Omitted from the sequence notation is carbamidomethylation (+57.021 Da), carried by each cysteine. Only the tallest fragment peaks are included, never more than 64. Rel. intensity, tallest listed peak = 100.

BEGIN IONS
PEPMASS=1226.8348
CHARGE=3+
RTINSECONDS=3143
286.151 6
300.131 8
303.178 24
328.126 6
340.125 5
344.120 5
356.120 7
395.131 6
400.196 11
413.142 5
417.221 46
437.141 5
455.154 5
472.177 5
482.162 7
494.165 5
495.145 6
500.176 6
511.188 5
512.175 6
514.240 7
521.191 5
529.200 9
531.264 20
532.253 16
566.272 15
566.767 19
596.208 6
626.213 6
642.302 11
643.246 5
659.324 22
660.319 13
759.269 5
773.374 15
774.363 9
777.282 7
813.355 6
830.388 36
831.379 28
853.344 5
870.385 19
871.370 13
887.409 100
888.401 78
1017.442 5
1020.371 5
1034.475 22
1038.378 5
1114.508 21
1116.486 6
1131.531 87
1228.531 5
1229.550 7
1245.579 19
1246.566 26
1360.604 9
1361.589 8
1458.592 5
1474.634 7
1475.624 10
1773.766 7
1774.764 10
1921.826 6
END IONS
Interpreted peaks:
303.178,y2 +QR
417.221,y3 +N
531.264,y4 +N
659.324,y5 +Q
830.388,y7 +GN
887.409,y8 +G
1034.475,y9 +F
1131.531,y10 +P
566.272,y10(2+)
1245.579,y11 +N
1360.604,y12 +D
1474.634,y13 +N
1773.766,y17
1038.378,b12
286.151,y2-NH3
400.196,y3-NH3
514.240,y4-NH3
642.302,y5-NH3
813.355,y7-NH3
870.385,y8-NH3
1017.442,y9-NH3
1114.508,y10-NH3
356.120,b5-H2O
413.142,b6-H2O
500.176,b7-H2O
777.282,b10-H2O
1020.371,b12-H2O
300.131,int. GQN
344.120,int. NDN
472.177,int. QNDN
1774.764,y17 isotope
Peptide: N(deam)GGGSGSGGYNEGNSGGGQYFGGGQNDNPFGGNQNNQR, probability 80%

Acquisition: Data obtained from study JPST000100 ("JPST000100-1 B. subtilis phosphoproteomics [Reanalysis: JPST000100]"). Source species: Bacillus subtilis. Sample details: extract: phosphopeptide enrichment. Digestion enzyme: trypsin. What were the spectra measured on? TripleTOF 5600.